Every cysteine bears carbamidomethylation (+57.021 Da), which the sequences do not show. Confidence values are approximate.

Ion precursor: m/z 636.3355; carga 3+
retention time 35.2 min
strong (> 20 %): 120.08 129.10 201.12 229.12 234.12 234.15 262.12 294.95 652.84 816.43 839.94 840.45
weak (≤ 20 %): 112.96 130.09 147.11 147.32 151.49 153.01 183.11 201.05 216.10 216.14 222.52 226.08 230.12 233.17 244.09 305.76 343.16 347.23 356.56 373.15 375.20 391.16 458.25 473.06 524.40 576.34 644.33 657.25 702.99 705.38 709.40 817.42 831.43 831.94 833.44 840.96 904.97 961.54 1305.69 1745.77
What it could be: {"VENFINTQKQETQLSK": "confident"}
Modifications: none | Chemical formula: C82H135N23O29 | Calculated monoisotopic mass: 1905.9796 Da | Precursor mass error: +2.7 ppm | Intensity explained: 70% | Cleavages seen: 11 of 15 | Protein's organism: Homo sapiens
Ion assignments:
Imm-F 120.08
y1-H2O 129.10
y1-NH3 130.09
y1 147.11
a2 201.12
internal NT 216.10
y2-H2O 216.14
internal EN-H2O 226.08
b2 229.12
internal NF-CO 234.12
y2 234.15
internal EN 244.09
internal NF 262.12
b3 343.16
y3 347.23
internal ENF-H2O 373.15
internal NFI 375.20
internal ENF 391.16
y5 576.34
y11-NH3++ 644.33
y11++ 652.84
y6 705.38
y12++ 709.40
y14-NH3++ 831.43
y7 833.44
y14++ 839.94
y14++ 13C 840.45
y8 961.54

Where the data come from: The biological material was derived from Homo sapiens. Proteins were digested with trypsin. Fragmented using HCD.